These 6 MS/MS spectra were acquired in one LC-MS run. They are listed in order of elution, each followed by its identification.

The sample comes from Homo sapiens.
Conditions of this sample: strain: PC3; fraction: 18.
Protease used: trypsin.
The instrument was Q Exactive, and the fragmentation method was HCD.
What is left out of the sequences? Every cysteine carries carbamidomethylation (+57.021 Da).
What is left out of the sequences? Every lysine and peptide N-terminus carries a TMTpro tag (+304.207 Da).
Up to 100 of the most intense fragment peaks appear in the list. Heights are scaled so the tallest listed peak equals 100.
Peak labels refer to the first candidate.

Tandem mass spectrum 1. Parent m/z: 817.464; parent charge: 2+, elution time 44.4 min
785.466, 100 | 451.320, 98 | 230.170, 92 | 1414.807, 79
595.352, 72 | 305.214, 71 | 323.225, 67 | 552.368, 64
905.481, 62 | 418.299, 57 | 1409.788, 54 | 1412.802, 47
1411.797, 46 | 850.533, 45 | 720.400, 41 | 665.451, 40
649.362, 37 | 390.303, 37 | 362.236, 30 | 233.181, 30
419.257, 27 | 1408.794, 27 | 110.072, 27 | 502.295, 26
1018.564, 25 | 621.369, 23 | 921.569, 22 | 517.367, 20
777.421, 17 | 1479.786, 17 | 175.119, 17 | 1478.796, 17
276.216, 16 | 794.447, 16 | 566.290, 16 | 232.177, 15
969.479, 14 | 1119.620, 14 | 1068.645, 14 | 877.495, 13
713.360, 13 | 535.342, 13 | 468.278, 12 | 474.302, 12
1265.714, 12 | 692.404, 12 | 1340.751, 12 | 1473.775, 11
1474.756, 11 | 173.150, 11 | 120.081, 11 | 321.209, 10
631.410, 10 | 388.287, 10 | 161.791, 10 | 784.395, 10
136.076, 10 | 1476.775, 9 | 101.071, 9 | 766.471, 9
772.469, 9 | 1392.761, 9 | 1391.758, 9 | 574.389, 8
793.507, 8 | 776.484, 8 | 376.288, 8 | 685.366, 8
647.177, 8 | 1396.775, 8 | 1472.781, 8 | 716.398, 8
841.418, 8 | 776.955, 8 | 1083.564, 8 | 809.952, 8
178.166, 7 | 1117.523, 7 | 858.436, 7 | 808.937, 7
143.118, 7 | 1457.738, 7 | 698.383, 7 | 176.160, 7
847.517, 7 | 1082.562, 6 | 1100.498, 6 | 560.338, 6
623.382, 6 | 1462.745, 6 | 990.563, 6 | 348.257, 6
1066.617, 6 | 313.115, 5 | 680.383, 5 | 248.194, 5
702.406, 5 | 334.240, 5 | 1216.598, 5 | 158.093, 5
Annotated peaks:
451.320 y1
552.368 y2
665.451 y3
793.507 y4
850.533 y5
921.569 y6
1068.645 y7
362.236 b1
419.257 b2
566.290 b3
713.360 b4
784.395 b5
841.418 b6
969.479 b7
1082.562 b8
535.342 y2-NH3
776.484 y4-NH3
502.295 b3-CH4SO
649.362 b4-CH4SO
720.400 b5-CH4SO
777.421 b6-CH4SO
905.481 b7-CH4SO
1018.564 b8-CH4SO
334.240 a1
685.366 a4
785.466 p-CH4SO²⁺
101.071 imm. Q
120.081 imm. F
305.214 tag ion
1083.564 b8 iso1
Potential peptides:
1. GGM[Oxidation]FAGQLTK [0.99]
Calculated mass: 1632.9155 Da

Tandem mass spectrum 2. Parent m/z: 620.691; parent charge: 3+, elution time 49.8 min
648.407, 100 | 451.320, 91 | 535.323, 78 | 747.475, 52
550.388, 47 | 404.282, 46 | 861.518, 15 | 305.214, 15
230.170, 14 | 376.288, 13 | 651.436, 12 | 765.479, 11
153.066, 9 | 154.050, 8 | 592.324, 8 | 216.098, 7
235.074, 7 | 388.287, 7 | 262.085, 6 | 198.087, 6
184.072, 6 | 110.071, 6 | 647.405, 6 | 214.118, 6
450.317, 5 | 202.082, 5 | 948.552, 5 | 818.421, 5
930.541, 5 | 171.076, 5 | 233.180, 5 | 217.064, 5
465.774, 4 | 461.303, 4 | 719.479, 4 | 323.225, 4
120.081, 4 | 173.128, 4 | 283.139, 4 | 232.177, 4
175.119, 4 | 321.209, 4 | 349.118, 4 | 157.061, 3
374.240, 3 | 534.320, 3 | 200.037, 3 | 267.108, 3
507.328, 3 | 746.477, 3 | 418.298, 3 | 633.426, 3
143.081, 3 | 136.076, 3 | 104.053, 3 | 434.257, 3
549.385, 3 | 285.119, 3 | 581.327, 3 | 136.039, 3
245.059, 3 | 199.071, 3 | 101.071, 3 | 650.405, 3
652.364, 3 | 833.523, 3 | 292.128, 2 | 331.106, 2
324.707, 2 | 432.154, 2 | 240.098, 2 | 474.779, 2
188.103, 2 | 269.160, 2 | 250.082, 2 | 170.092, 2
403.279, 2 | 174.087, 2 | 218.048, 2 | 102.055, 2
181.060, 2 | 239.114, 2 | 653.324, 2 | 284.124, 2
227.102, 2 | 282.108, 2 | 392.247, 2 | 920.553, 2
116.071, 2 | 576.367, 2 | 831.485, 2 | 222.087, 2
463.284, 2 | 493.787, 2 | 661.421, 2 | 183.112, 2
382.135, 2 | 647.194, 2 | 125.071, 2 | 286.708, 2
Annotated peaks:
451.320 y1
550.388 y2
651.436 y3
765.479 y4
404.282 b1
535.323 b2
648.407 b3
747.475 b4
861.518 b5
948.552 b6
633.426 y3-H2O
374.240 y4-H2O²⁺
930.541 b6-H2O
376.288 a1
507.328 a2
719.479 a4
833.523 a5
920.553 a6
174.087 int(NS-CO)
184.072 int(NS-H2O)
188.103 int(NT-CO)
198.087 int(NT-H2O)
202.082 int(NS)
214.118 int(VN)
216.098 int(NT)
217.064 int(SM[Oxidation]-H2O)
235.074 int(SM[Oxidation])
262.085 int(M[Oxidation]N)
331.106 int(NSM[Oxidation]-H2O)
349.118 int(NSM[Oxidation])
104.053 imm. M
305.214 tag ion
Potential peptides:
1. VMLVNSM[Oxidation]NTVK [0.99]
Calculated mass: 1859.0506 Da

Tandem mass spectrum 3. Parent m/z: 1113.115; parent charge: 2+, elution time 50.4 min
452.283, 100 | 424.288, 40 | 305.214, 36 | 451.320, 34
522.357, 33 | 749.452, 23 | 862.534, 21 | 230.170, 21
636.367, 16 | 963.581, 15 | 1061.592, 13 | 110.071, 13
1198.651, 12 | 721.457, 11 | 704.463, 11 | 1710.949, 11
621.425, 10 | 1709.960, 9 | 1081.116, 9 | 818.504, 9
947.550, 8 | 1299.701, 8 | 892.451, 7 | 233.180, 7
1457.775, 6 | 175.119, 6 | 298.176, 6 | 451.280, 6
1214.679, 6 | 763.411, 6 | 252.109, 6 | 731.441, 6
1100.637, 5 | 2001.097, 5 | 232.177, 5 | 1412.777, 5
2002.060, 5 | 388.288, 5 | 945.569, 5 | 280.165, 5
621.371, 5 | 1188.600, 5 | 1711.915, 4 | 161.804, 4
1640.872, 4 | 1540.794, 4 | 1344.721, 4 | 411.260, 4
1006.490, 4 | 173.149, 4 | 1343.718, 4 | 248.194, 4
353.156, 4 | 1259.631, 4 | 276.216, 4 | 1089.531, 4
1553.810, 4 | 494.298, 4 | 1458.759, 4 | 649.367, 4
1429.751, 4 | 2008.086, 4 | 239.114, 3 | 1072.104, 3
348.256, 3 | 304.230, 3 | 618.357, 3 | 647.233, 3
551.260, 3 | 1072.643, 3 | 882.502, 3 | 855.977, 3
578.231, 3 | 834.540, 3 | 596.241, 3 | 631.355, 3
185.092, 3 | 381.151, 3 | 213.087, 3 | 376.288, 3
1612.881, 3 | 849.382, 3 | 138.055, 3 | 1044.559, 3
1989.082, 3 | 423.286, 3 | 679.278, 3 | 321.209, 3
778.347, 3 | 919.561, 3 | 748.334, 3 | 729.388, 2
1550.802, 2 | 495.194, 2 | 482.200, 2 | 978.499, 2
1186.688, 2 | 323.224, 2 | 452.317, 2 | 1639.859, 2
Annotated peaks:
451.320 y1
522.357 y2
621.425 y3
882.502 y5
452.283 b1
636.367 b3
749.452 b4
862.534 b5
963.581 b6
1100.637 b7
1214.679 b8
1343.718 b9
1457.775 b10
729.388 b10²⁺
704.463 y4-CH4SO
818.504 y5-CH4SO
947.550 y6-CH4SO
1061.592 y7-CH4SO
1198.651 y8-CH4SO
1299.701 y9-CH4SO
1412.777 y10-CH4SO
1458.759 y10-H2O
618.357 b3-H2O
731.441 b4-H2O
945.569 b6-H2O
424.288 a1
721.457 a4
834.540 a5
1072.643 a7
1186.688 a8
1081.116 p-CH4SO²⁺
185.092 int(PS)
239.114 int(TH)
252.109 int(HN)
280.165 int(PSL-H2O)
298.176 int(PSL)
353.156 int(THN)
381.151 int(HNE)
411.260 int(PSLL)
482.200 int(THNE)
495.194 int(HNEN)
649.367 int(PSLLTH)
110.071 imm. H
305.214 tag ion
1344.721 b9 iso1
Potential peptides:
1. FPSLLTHNENM[Oxidation]VAK [0.99]
Calculated mass: 2224.2171 Da

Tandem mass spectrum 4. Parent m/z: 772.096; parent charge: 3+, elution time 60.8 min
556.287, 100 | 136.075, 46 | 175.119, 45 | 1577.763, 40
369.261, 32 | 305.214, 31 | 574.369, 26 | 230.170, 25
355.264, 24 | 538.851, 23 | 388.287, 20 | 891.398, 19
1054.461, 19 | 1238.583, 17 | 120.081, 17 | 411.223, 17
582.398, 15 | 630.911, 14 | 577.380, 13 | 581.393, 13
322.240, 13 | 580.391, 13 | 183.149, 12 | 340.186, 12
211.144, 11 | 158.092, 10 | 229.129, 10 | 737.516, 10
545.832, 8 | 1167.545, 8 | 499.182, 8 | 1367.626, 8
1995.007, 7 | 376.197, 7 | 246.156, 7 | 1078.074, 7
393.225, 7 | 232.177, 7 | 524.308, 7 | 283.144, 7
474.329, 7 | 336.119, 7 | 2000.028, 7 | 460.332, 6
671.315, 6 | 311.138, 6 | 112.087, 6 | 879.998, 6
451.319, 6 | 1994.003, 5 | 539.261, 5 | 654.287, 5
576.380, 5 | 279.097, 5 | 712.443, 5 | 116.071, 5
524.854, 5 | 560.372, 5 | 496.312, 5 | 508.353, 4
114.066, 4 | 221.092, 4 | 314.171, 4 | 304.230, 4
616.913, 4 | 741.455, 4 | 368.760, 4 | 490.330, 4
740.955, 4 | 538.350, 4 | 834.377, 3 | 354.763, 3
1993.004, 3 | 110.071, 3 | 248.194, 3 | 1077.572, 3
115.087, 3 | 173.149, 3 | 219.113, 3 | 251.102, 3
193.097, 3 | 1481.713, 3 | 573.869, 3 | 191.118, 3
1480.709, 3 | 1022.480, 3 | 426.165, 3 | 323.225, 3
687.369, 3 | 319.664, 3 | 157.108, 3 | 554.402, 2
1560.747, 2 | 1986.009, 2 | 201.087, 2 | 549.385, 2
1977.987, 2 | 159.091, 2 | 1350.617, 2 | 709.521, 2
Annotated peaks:
175.119 y1
246.156 y2
393.225 y3
556.287 y4
671.315 y5
834.377 y6
891.398 y7
1054.461 y8
1167.545 y9
1238.583 y10
1367.626 y11
1480.709 y12
1577.763 y13
737.516 b1
369.261 b1²⁺
474.329 b3²⁺
538.851 b4²⁺
574.369 b5²⁺
630.911 b6²⁺
712.443 b7²⁺
740.955 b8²⁺
879.998 b10²⁺
157.108 y1-H2O
158.092 y1-NH3
229.129 y2-NH3
376.197 y3-NH3
539.261 y4-NH3
654.287 y5-NH3
1560.747 y13-NH3
709.521 a1
183.149 int(PL-CO)
191.118 int(FA-CO)
193.097 int(YG-CO)
201.087 int(EA)
211.144 int(PL)
219.113 int(FA)
221.092 int(YG)
251.102 int(YD-CO)
279.097 int(YD)
283.144 int(YF-CO)
311.138 int(YF)
314.171 int(LEA)
336.119 int(GYD)
340.186 int(PLE)
411.223 int(PLEA)
426.165 int(DYF)
499.182 int(YGYD)
524.308 int(PLEAL)
687.369 int(PLEALY)
112.087 imm. R-NH3
120.081 imm. F
136.075 imm. Y
305.214 tag ion
741.455 b8²⁺ iso1
1481.713 y12 iso1
Potential peptides:
1. KPLEALYGYDYFAR [0.99]
Calculated mass: 2313.2654 Da

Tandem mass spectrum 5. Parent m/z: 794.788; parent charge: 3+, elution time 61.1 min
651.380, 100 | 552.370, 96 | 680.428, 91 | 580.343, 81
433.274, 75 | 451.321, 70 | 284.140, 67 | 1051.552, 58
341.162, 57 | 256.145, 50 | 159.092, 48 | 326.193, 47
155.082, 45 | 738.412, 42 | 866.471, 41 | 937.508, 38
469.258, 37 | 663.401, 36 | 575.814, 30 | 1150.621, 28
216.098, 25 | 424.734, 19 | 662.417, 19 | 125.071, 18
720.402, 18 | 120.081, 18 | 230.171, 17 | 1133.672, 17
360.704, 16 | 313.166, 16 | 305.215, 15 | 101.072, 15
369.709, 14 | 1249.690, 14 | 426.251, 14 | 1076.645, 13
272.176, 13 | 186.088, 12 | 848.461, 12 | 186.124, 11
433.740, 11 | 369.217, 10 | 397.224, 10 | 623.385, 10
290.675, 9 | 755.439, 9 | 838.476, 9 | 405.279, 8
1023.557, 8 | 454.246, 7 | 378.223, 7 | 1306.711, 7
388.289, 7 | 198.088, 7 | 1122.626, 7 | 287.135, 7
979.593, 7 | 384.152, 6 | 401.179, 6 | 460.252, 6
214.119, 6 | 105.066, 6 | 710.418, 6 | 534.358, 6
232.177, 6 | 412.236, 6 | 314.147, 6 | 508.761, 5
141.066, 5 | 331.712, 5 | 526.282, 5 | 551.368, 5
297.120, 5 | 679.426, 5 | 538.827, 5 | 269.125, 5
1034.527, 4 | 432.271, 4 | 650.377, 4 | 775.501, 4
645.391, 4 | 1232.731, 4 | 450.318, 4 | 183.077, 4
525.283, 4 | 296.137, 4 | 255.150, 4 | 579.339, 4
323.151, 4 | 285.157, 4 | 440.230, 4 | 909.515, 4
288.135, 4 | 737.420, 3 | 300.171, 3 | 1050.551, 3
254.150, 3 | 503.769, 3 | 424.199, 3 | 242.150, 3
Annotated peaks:
451.321 y1
552.370 y2
680.428 y3
979.593 y5
1076.645 y6
538.827 y6²⁺
1133.672 y7
1232.731 y8
433.274 b1
580.343 b2
651.380 b3
738.412 b4
866.471 b5
937.508 b6
1051.552 b7
1150.621 b8
1249.690 b9
1306.711 b10
534.358 y2-H2O
662.417 y3-H2O
663.401 y3-NH3
331.712 y3-H2O²⁺
775.501 y4-H2O
720.402 b4-H2O
848.461 b5-H2O
1034.527 b7-NH3
405.279 a1
623.385 a3
710.418 a4
838.476 a5
909.515 a6
1023.557 a7
1122.626 a8
155.082 int(GP)
186.088 int(AN)
186.124 int(NV-CO)
198.088 int(SQ-H2O)
214.119 int(NV)
216.098 int(SQ)
242.150 int(IQ)
254.150 int(VGP)
256.145 int(PW-CO)
269.125 int(ASQ-H2O)
272.176 int(WI-CO)
284.140 int(PW)
285.157 int(ANV)
287.135 int(ASQ)
300.171 int(WI)
314.147 int(QAN)
341.162 int(GPW)
397.224 int(PWI)
401.179 int(SQAN)
440.230 int(VGPW)
454.246 int(GPWI)
525.283 int(PWIQ)
101.072 imm. Q
120.081 imm. F
159.092 imm. W
305.215 tag ion
Potential peptides:
1. QFASQANVVGPWIQTK [0.99]
Calculated mass: 2381.3353 Da

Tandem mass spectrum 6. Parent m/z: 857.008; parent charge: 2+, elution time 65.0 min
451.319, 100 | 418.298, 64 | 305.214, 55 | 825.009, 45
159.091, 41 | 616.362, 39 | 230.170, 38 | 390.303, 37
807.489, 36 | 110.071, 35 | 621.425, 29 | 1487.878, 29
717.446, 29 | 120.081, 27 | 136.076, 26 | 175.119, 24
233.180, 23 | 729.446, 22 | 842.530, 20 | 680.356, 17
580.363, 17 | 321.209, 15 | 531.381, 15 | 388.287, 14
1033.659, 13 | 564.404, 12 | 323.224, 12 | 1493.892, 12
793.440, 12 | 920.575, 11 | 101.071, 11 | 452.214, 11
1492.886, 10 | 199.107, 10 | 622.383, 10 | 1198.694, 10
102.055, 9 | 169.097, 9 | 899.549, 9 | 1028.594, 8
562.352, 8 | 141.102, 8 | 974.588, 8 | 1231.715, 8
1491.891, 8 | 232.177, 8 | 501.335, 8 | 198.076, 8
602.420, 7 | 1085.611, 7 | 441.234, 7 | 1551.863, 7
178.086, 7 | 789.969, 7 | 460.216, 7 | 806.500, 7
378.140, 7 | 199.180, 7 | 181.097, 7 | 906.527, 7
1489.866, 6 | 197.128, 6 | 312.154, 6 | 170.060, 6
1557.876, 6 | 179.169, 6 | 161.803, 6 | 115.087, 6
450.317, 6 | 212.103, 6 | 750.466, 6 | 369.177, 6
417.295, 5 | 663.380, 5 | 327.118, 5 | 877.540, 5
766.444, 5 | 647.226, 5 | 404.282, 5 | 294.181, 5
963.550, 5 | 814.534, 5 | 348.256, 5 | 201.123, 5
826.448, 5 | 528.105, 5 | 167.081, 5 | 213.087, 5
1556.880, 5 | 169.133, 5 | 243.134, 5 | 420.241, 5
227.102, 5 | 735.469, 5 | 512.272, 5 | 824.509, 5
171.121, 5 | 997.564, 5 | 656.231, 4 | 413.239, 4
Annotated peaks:
451.319 y1
564.404 y2
621.425 y3
750.466 y4
807.489 y5
920.575 y6
1033.659 y7
418.298 b1
680.356 b3
793.440 b4
906.527 b5
963.550 b6
1231.715 y9-CH4SO
501.335 b2-CH4SO
616.362 b3-CH4SO
729.446 b4-CH4SO
842.530 b5-CH4SO
899.549 b6-CH4SO
1028.594 b7-CH4SO
1085.611 b8-CH4SO
1198.694 b9-CH4SO
390.303 a1
825.009 p-CH4SO²⁺
413.239 int(LLGE)
102.055 imm. E
305.214 tag ion
Potential peptides:
1. LM[Oxidation]DLLGEGLK [0.99]
Calculated mass: 1712.0039 Da